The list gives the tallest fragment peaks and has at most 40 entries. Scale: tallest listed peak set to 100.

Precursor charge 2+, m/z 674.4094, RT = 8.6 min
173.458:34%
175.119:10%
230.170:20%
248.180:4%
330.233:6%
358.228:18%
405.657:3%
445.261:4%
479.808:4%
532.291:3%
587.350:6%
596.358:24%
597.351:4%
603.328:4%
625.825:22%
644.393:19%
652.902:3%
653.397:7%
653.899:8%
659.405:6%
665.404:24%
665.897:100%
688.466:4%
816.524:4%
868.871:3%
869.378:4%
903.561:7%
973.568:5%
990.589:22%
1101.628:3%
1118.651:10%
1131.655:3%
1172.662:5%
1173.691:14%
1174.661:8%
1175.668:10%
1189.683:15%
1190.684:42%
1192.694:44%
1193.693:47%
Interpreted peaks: y1 at 175.119, tag ion at 230.170, a1 at 330.233, b1 at 358.228, b2 at 445.261, b3 at 532.291, b8^2 at 587.350, b4 at 603.328, precursor-H2O^2 at 665.404, precursor-NH3^2 at 665.897, y4 at 688.466, y6 at 816.524, y7 at 903.561, y8-NH3 at 973.568, y8 at 990.589, b8 at 1173.691
What it could be:
- [TMT6plex]-QSSAGGVK[TMT6plex]R (99%)
Mass error: +0.5 ppm
Intensity explained: 43%
Backbone bonds with an ion: 6 of 8
Observed mass: 1346.804 Da

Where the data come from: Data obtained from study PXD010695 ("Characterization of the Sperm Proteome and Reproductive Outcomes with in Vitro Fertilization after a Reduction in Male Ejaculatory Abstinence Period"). Origin (species): Homo sapiens. Experimental condition: material: sperm from semen; clinical group: normal. The proteins underwent trypsin digestion. MS2 spectra: HCD, acquired on Orbitrap Fusion.